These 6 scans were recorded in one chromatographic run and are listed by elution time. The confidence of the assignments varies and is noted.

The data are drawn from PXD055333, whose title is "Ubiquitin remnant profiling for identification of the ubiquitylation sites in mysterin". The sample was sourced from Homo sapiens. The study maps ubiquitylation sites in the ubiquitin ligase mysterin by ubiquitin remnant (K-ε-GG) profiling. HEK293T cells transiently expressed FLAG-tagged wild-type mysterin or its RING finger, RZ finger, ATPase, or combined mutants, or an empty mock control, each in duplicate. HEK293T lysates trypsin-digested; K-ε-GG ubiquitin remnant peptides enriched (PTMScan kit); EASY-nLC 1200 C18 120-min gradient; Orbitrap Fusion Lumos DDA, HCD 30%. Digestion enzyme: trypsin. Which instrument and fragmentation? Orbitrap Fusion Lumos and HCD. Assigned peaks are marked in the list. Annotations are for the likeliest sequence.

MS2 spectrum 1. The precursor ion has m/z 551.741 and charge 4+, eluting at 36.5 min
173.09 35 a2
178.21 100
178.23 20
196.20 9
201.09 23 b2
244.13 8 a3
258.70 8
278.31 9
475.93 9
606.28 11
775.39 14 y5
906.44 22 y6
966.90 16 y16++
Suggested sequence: AEASSGDHPTDTEMK[+114.0429]EEQK
Probability correct: 55%
Not ruled out: none close
Neutral mass: 2202.935 Da

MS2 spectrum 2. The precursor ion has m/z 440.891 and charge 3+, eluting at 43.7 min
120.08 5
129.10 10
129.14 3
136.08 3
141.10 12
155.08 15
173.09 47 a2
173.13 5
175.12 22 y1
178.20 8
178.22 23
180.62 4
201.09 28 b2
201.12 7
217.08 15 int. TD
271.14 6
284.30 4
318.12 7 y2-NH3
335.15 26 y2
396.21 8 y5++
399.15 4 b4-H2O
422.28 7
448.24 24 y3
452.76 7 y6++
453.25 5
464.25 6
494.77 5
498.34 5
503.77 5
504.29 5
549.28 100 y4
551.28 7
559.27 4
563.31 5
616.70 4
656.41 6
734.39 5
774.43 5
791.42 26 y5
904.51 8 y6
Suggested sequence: AETDLK[+114.0429]TIC[+57.0215]R
Probability correct: 99%
Not ruled out: none close
Cleavages seen: 7 of 9
Neutral mass: 1319.651 Da

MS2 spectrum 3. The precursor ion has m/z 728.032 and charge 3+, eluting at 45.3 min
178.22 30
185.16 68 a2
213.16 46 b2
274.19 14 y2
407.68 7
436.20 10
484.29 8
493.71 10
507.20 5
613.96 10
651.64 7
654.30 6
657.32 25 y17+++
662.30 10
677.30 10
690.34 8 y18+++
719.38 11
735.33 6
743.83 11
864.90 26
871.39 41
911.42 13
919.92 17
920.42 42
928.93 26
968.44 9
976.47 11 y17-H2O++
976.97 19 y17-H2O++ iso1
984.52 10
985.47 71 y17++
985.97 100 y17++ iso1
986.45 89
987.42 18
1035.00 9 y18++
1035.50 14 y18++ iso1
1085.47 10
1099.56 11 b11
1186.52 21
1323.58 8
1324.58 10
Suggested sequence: LVESADTPKASK[+114.0429]GSYMEVR
Probability correct: 55%
Not ruled out: LVESADTPK[+114.0429]ASKGSYMEVR (5%)
The fragments leave the site open.
Neutral mass: 2181.074 Da

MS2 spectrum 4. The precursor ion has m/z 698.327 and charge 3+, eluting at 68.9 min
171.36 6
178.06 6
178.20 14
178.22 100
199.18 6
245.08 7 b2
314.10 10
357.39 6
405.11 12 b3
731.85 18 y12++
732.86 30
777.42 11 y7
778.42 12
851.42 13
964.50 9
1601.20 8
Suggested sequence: DEC[+57.0215]LLPC[+57.0215]K[+114.0429]DAPELGYAK
Probability correct: 85%
Not ruled out: none close
Cleavages seen: 4 of 16
Neutral mass: 2091.959 Da

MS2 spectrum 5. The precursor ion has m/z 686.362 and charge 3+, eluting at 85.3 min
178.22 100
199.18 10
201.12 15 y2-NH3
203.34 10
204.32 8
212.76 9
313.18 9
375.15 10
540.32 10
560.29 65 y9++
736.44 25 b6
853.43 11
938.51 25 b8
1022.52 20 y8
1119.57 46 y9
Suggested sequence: K[+114.0429]VSPPLMAPPC[+57.0215]IWTFAK
Probability correct: 60%
Not ruled out: none close
Neutral mass: 2056.064 Da

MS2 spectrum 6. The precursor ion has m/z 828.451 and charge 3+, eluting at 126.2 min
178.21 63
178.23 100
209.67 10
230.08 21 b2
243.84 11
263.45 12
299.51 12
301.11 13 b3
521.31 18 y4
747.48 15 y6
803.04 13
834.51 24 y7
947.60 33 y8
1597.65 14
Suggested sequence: DNAPPEK[+114.0429]EVIESLLSLLFVQK
Probability correct: 90%
Not ruled out: none close
Cleavages seen: 6 of 20
Neutral mass: 2482.331 Da